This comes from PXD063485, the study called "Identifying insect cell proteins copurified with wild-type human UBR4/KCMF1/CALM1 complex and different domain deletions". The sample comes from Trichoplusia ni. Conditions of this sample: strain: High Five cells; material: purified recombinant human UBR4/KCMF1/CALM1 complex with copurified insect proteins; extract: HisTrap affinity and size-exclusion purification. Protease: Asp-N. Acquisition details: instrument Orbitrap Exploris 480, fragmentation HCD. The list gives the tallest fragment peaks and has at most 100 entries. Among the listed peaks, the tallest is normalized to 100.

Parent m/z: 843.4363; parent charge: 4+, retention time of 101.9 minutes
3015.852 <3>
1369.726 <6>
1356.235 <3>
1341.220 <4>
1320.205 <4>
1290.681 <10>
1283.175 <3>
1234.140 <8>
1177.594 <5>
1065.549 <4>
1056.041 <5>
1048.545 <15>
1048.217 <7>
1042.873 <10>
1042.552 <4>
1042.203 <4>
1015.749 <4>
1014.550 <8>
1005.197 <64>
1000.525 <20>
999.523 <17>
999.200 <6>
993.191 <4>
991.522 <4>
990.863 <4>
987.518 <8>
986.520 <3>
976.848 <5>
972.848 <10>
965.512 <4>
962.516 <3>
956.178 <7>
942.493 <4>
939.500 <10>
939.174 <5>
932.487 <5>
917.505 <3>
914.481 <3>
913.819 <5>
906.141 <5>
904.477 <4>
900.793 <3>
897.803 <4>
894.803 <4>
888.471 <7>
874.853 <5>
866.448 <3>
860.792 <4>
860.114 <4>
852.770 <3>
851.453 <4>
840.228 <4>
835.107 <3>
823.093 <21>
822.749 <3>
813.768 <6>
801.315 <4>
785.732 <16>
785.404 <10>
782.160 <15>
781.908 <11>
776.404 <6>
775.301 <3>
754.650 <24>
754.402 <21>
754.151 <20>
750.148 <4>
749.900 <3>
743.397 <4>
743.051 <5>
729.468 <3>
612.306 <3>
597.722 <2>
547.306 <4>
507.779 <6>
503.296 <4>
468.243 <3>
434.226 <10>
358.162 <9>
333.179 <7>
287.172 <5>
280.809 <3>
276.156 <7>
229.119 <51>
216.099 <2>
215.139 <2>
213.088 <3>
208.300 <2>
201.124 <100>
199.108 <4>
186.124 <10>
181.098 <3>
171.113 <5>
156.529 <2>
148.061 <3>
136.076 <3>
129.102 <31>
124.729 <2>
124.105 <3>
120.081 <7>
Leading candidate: DLEPTVVDEVRTGTYRQLFHPEQLITGKE
How sure: 0.90
Modifications: none
Chemical formula: C149H236N40O49
Intensity explained: 50%
Precursor neutral mass: 3369.716 Da
Labelled peaks:
ion	m/z
Imm-F	120.081
Imm-Y	136.076
y1	148.061
internal PT-CO	171.113
internal PT-H2O	181.098
internal GK	186.124
internal PT	199.108
a2	201.124
internal IT	215.139
b2	229.119
y2	276.156
internal TGK	287.172
y3	333.179
b3	358.162
y4	434.226
internal PEQL	468.243
y9^2	507.779
y5	547.306
y26^4	754.151
b7	754.402
y23^3	906.141
y8	917.505
y24^3	939.174
y25^3	972.848
y17-NH3^2	1000.525
y26^3	1005.197
y9	1014.550
y27^3	1048.217
y27^3 iso1	1048.545